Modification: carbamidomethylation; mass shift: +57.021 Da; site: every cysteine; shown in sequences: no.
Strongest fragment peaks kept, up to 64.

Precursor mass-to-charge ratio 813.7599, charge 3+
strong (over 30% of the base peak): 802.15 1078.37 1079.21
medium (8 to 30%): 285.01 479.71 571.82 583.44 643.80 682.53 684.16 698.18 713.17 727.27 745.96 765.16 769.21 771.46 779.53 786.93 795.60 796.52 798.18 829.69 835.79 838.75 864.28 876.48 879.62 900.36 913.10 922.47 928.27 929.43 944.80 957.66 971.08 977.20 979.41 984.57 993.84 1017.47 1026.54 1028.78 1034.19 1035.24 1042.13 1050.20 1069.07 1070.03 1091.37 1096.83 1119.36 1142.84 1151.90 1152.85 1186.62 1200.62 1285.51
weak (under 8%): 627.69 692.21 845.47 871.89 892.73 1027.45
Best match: HFSPEDLTVKVLEDFVEIHGK (very high, 99%)
Formula: C112H171N27O34 | Calculated monoisotopic mass: 2438.2482 Da | Error: +4.0 ppm | Matched intensity: 32% | Cleavages seen: 12 of 20 | Protein match: Alpha-crystallin A chain (Cryaa, P24623) | Position in protein: 102-122 | Organism: Rattus norvegicus | Neutral mass: 2438.258 Da
Ions assigned: 285.01 is b2, 583.44 is y5, 627.69 is b11++, 643.80 is y11++, 682.53 is y6, 684.16 is b12++, 713.17 is b6 or y19-H2O+++, 829.69 is y7, 864.28 is y15++, 879.62 is b15++, 993.84 is b17++, 1026.54 is b9, 1027.45 is b9 iso1, 1050.20 is b18++, 1078.37 is y19++, 1151.90 is y20++, 1186.62 is y10, 1285.51 is y11

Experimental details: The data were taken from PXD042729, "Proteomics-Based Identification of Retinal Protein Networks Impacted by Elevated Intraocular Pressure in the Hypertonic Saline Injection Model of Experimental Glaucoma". This sample is of Rattus norvegicus origin. Experimental condition: strain: Brown Norway; material: retina. The proteins had been digested by trypsin. MS/MS acquired on LTQ Orbitrap Velos. The fragment scans are low resolution (about ±0.5 m/z).